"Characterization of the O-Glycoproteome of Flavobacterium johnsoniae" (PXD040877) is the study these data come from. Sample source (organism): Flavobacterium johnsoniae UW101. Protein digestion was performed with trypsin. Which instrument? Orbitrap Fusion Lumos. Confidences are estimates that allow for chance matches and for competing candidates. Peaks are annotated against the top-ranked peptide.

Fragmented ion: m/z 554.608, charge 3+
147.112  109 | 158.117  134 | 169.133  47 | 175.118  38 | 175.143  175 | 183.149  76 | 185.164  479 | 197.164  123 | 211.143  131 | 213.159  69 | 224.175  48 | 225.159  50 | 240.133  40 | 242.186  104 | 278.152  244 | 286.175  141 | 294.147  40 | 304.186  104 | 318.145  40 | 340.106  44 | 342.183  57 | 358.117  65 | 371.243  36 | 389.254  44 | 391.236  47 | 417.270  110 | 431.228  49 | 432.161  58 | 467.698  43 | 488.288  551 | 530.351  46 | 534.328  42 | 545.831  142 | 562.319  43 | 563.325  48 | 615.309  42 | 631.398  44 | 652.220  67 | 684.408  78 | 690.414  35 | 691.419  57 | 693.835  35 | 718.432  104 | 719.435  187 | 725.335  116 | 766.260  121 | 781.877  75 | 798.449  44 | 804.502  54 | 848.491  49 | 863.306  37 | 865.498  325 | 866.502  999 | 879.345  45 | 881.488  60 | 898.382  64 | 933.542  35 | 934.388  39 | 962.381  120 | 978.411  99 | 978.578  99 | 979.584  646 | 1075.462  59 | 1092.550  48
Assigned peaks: y1 +K at 147.112, y2 +M at 278.152, y3 +I at 391.236, y4 +P at 488.288, y6 +PV at 684.408, y7 +N at 798.449, y9 +FM(+15.99) at 1092.550, y10++ +H at 615.309, y12++ +GM(+31.99) at 725.335, y13++ +I at 781.877, b2 +VI at 213.159, b8 at 978.411, b9 +P at 1075.462, y8-CH4SO at 881.488, a2 at 185.164, a3 at 242.186, int(PIM) at 342.183, int(GM(+31.99)H) at 358.117
Call: VIGM(+31.99)HFM(+15.99)NPVPIMK, 0.85; alternatively anything else, 0.15
PTMs: dioxidation on M4 and oxidation on M7
Bonds covered: 11 of 13
Protein: 3-hydroxybutyryl-CoA dehydrogenase (Fjoh_3448, A5FEA7)
Residues: 135-148
Residues the ladder does not order: G3-M4, F6-M7